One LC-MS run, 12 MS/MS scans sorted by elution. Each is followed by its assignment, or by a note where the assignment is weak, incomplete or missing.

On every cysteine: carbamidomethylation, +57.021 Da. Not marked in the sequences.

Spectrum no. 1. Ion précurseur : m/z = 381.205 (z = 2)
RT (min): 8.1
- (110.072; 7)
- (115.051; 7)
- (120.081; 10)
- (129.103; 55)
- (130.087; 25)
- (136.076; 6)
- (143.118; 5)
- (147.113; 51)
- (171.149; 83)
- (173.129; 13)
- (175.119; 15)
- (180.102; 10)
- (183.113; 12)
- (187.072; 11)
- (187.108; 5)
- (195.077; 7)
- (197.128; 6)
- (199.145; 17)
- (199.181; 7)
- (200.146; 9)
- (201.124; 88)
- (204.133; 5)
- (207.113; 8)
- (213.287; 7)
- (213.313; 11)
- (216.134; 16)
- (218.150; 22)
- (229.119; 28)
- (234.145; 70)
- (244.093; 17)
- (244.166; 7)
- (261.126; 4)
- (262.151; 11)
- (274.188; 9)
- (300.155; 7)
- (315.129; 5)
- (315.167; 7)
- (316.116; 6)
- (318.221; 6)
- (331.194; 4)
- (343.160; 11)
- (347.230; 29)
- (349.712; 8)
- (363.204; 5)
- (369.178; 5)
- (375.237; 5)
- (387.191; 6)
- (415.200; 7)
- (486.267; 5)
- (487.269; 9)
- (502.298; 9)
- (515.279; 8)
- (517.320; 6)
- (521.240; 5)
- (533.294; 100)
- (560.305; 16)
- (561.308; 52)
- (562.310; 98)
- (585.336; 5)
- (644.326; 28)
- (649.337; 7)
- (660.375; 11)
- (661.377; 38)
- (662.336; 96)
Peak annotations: 147.113: y1 +K, 234.145: y2 +S, 347.230: y3 +L, 533.294: y5 +GE, 662.336: y6 +E, 229.119: b2 +VE, 129.103: y1-H2O, 130.087: y1-NH3, 216.134: y2-H2O, 515.279: y5-H2O, 644.326: y6-H2O, 201.124: a2, 187.072: EG internal, 300.155: GEL internal, 316.116: EGE internal, 387.191: GELS internal
Candidate: VEGELSK
Match confidence: probable, 90%
Explained intensity: 49% | Observed mass: 760.395 Da | Order taken from the database: G3-E4

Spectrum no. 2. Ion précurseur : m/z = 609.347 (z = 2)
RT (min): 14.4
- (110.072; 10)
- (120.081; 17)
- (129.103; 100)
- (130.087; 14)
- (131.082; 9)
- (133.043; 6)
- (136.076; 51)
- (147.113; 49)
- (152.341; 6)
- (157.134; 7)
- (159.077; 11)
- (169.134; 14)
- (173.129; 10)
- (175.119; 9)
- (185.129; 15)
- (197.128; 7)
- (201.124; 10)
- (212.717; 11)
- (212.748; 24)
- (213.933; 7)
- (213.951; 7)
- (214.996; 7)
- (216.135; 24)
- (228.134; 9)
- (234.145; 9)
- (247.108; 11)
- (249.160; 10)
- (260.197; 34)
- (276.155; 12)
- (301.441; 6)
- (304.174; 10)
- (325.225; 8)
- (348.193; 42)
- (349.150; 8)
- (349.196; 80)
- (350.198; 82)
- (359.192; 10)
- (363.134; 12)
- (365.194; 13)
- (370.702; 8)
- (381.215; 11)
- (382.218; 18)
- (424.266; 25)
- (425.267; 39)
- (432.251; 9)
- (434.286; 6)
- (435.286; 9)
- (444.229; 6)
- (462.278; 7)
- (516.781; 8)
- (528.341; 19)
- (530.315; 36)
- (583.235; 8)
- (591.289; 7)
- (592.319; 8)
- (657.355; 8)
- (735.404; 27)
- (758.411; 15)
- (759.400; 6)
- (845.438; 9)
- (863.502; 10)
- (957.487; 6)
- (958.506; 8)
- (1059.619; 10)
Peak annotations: 147.113: y1 +K, 260.197: y2 +L, 735.404: y6, 863.502: y7 +K, 432.251: y7++, 1059.619: y9 +PV, 530.315: y9++, 159.077: b2 +SA, 958.506: b9, 129.103: y1-H2O, 130.087: y1-NH3, 131.082: a2, 228.134: a3, 325.225: PVK internal, 136.076: imm(Y)
Candidate: SAPVKPNYTLK
Match confidence: likely, 65%
Observed mass: 1216.679 Da

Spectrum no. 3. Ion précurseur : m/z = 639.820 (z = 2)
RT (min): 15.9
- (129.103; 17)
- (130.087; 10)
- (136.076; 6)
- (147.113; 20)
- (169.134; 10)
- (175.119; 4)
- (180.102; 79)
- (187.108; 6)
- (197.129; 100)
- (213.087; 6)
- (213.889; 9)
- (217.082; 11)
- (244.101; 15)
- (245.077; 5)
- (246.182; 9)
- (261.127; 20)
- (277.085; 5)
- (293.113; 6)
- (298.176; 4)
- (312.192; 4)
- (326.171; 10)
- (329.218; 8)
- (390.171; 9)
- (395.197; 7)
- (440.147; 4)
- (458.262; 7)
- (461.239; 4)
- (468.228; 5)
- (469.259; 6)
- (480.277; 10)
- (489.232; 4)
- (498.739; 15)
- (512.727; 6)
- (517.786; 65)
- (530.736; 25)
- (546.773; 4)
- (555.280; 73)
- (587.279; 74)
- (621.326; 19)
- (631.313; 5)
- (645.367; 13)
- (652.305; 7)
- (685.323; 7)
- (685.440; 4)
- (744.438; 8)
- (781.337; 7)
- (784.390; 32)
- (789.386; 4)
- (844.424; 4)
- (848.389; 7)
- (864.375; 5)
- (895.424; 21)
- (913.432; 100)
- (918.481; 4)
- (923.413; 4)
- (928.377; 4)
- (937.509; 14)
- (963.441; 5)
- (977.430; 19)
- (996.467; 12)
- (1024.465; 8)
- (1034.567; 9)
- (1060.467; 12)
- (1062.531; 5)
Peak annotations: 175.119: y1 +R, 261.127: b2 +YP, 489.232: b4 +DL, 631.313: b6 +AA, 461.239: a4, 136.076: imm(Y)
Candidate: YPDLAAEKESR
Match confidence: unlikely, 25%
Observed mass: 1277.625 Da

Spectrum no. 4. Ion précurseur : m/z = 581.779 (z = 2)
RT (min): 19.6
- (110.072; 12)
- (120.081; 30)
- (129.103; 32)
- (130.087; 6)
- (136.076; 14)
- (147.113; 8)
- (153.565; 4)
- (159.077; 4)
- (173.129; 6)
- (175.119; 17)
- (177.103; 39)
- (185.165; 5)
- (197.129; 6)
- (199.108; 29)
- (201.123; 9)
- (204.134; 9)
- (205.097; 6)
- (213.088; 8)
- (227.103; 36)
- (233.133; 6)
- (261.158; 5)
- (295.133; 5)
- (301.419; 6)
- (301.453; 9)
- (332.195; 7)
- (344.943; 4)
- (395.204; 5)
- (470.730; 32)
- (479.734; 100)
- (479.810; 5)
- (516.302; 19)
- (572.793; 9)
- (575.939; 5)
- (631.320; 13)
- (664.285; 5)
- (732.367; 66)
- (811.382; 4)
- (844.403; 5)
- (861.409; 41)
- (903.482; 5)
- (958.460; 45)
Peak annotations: 175.119: y1 +R, 631.320: y5, 732.367: y6 +T, 861.409: y7 +E, 958.460: y8 +P, 479.734: y8++, 205.097: b2 +GF, 470.730: y8-H2O++, 177.103: a2, 199.108: PE-CO internal, 227.103: PE internal, 120.081: imm(F)
Candidate: GFPETDNQVR
Match confidence: probable, 90%
Explained intensity: 67% | Observed mass: 1161.543 Da | Order taken from the database: G1-F2, D6-V9

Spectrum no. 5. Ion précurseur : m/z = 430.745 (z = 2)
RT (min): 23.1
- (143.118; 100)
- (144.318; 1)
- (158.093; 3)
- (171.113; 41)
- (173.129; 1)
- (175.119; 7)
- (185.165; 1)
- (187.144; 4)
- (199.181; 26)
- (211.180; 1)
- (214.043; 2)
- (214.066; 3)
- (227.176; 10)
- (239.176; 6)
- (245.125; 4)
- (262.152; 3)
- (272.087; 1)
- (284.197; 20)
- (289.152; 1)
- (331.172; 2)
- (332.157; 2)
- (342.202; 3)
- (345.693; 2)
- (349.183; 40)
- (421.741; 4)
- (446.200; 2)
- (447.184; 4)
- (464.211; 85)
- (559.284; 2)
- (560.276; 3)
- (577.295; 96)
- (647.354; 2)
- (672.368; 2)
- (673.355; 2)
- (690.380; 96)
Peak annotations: 175.119: y1 +R, 262.152: y2 +S, 349.183: y3 +S, 464.211: y4 +D, 577.295: y5 +L, 289.152: y5++, 690.380: y6 +L, 345.693: y6++, 171.113: b2 +GI, 284.197: b3 +L, 158.093: y1-NH3, 245.125: y2-NH3, 331.172: y3-H2O, 332.157: y3-NH3, 446.200: y4-H2O, 447.184: y4-NH3, 559.284: y5-H2O, 672.368: y6-H2O, 673.355: y6-NH3, 143.118: a2, 421.741: precursor-H2O++, 199.181: IL-CO internal, 227.176: IL internal, 342.202: LLD internal
Candidate: GILLDSSR
Match confidence: probable, 95%
Explained intensity: 96% | Observed mass: 859.475 Da | Order taken from the database: G1-I2

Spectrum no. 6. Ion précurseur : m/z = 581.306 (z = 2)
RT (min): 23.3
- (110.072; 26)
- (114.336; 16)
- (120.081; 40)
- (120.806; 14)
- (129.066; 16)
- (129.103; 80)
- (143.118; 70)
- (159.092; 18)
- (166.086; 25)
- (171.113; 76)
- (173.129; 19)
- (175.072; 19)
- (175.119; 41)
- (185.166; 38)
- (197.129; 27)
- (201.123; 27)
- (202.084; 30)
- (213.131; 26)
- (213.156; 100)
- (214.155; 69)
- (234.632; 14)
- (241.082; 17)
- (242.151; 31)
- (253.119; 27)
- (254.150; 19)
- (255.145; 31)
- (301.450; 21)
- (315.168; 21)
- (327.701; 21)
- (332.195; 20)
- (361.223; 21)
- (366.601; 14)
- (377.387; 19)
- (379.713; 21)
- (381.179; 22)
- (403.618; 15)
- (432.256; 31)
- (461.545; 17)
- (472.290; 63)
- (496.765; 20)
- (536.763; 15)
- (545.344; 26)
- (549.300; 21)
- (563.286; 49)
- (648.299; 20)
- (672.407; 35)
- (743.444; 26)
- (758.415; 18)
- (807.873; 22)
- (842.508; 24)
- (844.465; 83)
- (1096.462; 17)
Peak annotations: 175.119: y1 +R, 361.223: y3 +SV, 432.256: y4 +A, 545.344: y5 +L, 844.465: y8 +GNQ, 171.113: b2 +GL, 254.150: b3-CH4SO, 143.118: a2
Candidate: GLM[Oxidation]GNQLASVR
Match confidence: probable, 95%
Explained intensity: 23% | Observed mass: 1160.597 Da | Order taken from the database: G1-L2, G4-Q6, S9-V10

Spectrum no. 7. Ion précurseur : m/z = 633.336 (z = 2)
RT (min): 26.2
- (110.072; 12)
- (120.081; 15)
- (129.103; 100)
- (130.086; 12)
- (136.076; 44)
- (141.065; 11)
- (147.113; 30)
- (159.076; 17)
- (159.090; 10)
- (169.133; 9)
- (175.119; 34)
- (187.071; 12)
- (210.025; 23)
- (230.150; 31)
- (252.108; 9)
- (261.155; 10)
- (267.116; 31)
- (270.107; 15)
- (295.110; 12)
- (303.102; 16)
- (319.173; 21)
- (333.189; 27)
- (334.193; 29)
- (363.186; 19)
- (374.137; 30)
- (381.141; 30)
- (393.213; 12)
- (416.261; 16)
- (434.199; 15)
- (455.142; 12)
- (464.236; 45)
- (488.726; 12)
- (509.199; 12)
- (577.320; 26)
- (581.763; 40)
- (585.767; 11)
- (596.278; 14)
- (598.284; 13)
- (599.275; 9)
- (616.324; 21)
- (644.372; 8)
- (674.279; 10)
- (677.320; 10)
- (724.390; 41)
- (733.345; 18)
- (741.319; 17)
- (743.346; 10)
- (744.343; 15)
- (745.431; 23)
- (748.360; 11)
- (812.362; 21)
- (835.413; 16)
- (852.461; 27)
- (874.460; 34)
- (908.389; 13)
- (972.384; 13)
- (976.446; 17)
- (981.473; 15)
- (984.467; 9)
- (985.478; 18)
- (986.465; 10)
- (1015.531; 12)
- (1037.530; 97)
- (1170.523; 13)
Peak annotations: -
Candidate: unknown
Observed mass: 1264.657 Da

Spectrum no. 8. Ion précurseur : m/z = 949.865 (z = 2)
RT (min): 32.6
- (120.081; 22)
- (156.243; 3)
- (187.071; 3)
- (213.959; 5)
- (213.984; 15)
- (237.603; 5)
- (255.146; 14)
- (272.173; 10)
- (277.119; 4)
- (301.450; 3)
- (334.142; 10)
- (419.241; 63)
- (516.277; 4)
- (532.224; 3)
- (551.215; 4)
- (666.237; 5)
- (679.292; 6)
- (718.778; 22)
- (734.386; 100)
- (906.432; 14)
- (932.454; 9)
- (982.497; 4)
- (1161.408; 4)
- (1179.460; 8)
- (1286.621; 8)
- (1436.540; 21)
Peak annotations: 551.215: y4, 666.237: y5 +D, 1179.460: y10, 1436.540: y12 +PC, 718.778: y12++, 187.071: b2 +AD, 334.142: b3 +F, 120.081: imm(F)
Candidate: ADFEPCGDNNLDCDEK
Match confidence: probable, 90%
Explained intensity: 26% | Observed mass: 1897.715 Da | Order taken from the database: A1-D2, P5-C6, G7-L11, C13-K16

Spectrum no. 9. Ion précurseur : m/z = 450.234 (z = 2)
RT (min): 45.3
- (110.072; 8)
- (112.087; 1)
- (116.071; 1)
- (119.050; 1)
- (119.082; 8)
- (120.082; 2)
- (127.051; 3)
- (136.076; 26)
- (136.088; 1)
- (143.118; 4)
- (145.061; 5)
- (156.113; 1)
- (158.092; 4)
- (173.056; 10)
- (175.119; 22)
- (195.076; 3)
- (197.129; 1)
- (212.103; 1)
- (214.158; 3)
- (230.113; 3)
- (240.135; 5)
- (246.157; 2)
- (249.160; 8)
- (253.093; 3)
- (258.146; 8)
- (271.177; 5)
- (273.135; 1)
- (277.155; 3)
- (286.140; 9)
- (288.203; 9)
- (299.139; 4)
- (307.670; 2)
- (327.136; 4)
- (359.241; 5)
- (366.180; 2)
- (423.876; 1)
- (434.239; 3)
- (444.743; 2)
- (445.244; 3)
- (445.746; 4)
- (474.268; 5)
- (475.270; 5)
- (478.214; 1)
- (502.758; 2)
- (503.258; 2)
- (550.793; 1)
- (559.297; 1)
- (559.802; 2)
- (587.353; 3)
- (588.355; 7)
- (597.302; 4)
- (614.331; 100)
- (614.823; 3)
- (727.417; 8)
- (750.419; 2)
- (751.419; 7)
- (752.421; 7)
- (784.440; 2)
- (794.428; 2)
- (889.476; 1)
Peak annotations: 175.119: y1 +R, 288.203: y2 +L, 614.331: y4 +YY, 307.670: y4++, 727.417: y5 +L, 784.440: y6 +G, 173.056: b2 +DG, 286.140: b3 +L, 158.092: y1-NH3, 271.177: y2-NH3, 434.239: y3-NH3, 597.302: y4-NH3, 145.061: a2, 258.146: a3, 249.160: LY-CO internal, 277.155: LY internal, 299.139: YY-CO internal, 327.136: YY internal, 112.087: imm(R-NH3), 136.076: imm(Y)
Candidate: DGLYYLR
Match confidence: likely, 75%
Observed mass: 898.453 Da
Likely also present: TQIDHYIDIAR, charge 3, m/z 448.90; its peaks: 230.113: b2, 246.157: y2, 359.241: y3, 474.268: y4, 587.353: y5, 750.419: y6

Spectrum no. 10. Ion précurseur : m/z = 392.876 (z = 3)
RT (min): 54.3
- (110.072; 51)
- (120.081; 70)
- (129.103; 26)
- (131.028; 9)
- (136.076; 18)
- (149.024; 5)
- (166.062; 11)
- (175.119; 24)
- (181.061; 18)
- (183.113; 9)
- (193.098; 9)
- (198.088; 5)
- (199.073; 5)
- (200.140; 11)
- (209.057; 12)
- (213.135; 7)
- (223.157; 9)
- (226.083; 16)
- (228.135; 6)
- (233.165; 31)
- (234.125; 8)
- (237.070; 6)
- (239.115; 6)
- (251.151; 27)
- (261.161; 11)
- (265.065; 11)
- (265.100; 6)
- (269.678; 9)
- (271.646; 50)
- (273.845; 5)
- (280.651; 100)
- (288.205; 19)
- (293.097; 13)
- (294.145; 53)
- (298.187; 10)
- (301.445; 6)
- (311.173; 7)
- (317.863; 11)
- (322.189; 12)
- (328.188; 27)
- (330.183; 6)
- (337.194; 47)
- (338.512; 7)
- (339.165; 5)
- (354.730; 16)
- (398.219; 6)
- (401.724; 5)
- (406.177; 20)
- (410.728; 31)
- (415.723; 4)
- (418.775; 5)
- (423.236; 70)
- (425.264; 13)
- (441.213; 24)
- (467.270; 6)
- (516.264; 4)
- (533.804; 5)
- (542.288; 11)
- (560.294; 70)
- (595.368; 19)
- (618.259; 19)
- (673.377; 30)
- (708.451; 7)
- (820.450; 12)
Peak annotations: 175.119: y1 +R, 322.189: y2 +F, 423.236: y3 +T, 560.294: y4 +H, 280.651: y4++, 673.377: y5 +L, 337.194: y5++, 820.450: y6 +F, 410.728: y6++, 467.270: y7++ +L, 542.288: y4-H2O, 271.646: y4-H2O++, 328.188: y5-H2O++, 401.724: y6-H2O++, 226.083: b2-H2O, 339.165: b3-H2O, 200.140: NL-CO internal, 223.157: LH-CO internal, 228.135: NL internal, 233.165: LF-CO internal, 239.115: HT internal, 251.151: LH internal, 261.161: LF internal, 398.219: FLH internal, 110.072: imm(H), 120.081: imm(F)
Candidate: ENLFLHTFR
Match confidence: confident, 98%
Explained intensity: 62% | Observed mass: 1175.606 Da | Order taken from the database: E1-N2

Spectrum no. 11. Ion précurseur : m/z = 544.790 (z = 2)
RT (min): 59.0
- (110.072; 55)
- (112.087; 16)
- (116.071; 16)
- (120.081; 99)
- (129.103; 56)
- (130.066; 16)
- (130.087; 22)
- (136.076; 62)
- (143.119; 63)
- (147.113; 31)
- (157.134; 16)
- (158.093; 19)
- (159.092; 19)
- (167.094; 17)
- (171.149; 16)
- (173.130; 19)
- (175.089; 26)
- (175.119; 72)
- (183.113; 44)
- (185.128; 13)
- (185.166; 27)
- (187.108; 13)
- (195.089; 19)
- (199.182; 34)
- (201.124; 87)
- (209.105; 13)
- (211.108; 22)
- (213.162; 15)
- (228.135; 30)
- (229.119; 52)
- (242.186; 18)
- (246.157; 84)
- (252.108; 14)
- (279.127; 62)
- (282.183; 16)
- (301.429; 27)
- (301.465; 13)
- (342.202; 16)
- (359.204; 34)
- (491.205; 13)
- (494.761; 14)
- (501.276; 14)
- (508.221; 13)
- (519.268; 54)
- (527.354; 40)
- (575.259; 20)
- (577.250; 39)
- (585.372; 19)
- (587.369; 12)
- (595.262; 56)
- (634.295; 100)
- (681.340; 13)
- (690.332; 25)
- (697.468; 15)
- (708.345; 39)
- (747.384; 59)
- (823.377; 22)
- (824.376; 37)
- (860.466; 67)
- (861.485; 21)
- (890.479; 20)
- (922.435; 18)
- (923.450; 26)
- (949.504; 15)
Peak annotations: 175.119: y1 +R, 519.268: y4 +WAS, 634.295: y5 +D, 747.384: y6 +I, 860.466: y7 +L, 229.119: b2 +EV, 342.202: b3 +L, 158.093: y1-NH3, 211.108: b2-H2O, 201.124: a2, 112.087: imm(R-NH3), 159.092: imm(W)
Candidate: EVLIDWASR
Match confidence: probable, 85%
Explained intensity: 28% | Observed mass: 1087.565 Da | Order taken from the database: E1-V2, W6-S8

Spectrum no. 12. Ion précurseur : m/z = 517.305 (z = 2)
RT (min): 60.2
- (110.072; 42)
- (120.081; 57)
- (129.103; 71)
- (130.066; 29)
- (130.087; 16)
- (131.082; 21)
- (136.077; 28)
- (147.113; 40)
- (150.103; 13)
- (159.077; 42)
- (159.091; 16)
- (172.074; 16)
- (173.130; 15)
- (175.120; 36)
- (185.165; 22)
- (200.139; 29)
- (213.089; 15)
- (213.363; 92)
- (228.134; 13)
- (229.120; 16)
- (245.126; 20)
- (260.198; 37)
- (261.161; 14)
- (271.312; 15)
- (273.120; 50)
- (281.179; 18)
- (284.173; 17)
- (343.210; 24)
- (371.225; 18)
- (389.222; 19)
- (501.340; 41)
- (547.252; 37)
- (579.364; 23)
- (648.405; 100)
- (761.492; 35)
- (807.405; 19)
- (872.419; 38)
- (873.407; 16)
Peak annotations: 147.113: y1 +K, 260.198: y2 +L, 501.340: y4 +LQ, 648.405: y5 +F, 761.492: y6 +I, 159.077: b2 +TG, 273.120: b3 +N, 129.103: y1-H2O, 130.087: y1-NH3, 371.225: y3-NH3, 131.082: a2, 245.126: a3, 172.074: GN internal, 200.139: NI-CO internal, 228.134: NI internal, 261.161: IF internal, 389.222: FLQ internal, 120.081: imm(F)
Candidate: TGNIFLQLK
Match confidence: confident, 98%
Explained intensity: 54% | Observed mass: 1032.595 Da | Order taken from the database: T1-G2, L6-Q7

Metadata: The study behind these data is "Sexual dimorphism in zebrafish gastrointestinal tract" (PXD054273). The biological material was derived from Danio rerio. Sample conditions: material: gastrointestinal tract. The digesting enzyme was trypsin. Run on Q Exactive HF, fragmented with HCD.